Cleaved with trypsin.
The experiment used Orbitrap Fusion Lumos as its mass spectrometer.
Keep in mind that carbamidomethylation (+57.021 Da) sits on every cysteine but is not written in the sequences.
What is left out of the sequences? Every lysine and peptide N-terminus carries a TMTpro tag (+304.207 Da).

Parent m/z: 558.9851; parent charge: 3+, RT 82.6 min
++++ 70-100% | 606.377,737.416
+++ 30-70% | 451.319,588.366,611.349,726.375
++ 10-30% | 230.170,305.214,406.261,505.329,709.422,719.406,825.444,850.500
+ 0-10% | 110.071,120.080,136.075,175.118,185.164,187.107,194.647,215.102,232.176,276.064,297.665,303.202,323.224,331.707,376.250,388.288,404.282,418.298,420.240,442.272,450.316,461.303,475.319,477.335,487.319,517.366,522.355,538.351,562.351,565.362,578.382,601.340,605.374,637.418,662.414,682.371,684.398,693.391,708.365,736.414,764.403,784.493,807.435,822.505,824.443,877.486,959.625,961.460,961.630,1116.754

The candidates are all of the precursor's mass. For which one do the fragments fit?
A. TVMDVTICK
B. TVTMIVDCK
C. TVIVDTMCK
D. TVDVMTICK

TVTMIVDCK, option B. Totals of matched b and y ions: 4 for A, 9 for B, 4 for C and 4 for D.

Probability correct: 0.99
Labelled peaks: internal VD-CO at 187.107 | internal VD at 215.102 | internal DC at 276.064 | y2-NH3++ at 297.665 | intact tag at 305.214 | b1 at 406.261 | y1 at 451.319 | a2 at 477.335 | b2-H2O at 487.319 | b2 at 505.329 | a3 at 578.382 | b3-H2O at 588.366 | b3 at 606.377 | y2 at 611.349 | y3-H2O at 708.365 | a4 at 709.422 | b4-H2O at 719.406 | y3 at 726.375 | b4 at 737.416 | y4-H2O at 807.435 | a5 at 822.505 | y4 at 825.444 | b5 at 850.500